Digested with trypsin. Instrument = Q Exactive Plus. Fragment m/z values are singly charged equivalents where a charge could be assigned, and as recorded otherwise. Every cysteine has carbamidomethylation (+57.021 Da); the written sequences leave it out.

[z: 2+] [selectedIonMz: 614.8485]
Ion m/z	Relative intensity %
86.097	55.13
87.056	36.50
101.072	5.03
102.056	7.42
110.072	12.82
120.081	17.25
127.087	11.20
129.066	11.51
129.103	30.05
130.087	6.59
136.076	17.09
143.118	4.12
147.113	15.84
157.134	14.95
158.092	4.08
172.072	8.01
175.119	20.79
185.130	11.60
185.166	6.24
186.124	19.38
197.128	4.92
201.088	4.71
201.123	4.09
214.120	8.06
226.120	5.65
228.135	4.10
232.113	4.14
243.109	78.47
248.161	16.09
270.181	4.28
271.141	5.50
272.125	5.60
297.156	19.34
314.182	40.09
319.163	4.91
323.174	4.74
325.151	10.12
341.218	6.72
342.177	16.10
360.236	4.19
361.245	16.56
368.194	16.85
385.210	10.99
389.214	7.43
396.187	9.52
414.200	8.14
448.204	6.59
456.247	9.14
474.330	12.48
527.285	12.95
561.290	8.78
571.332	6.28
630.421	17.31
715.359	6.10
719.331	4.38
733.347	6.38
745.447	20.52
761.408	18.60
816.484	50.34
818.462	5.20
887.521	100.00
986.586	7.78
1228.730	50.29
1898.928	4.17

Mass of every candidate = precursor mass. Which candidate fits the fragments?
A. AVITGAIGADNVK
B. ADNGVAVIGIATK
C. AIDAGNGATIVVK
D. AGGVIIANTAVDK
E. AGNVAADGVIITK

E, peptide AGNVAADGVIITK. Matches (b and y ions) = 1 for A, 2 for B, 3 for C, 2 for D and 12 for E.

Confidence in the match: confident, 99%
Assignments: 86.097 [L/I immonium], 87.056 [N immonium], 101.072 [a2], 129.066 [b2], 129.103 [y1-H2O], 130.087 [y1-NH3], 147.113 [y1], 172.072 [int. GN], 186.124 [int. NV-CO], 214.120 [int. NV], 243.109 [b3], 248.161 [y2], 270.181 [int. GVI], 271.141 [int. GNV], 272.125 [int. DGV], 314.182 [a4], 325.151 [b4-NH3], 342.177 [b4], 361.245 [y3], 385.210 [int. DGVI], 396.187 [b5-NH3], 474.330 [y4], 630.421 [y6], 745.447 [y7], 816.484 [y8], 887.521 [y9], 986.586 [y10]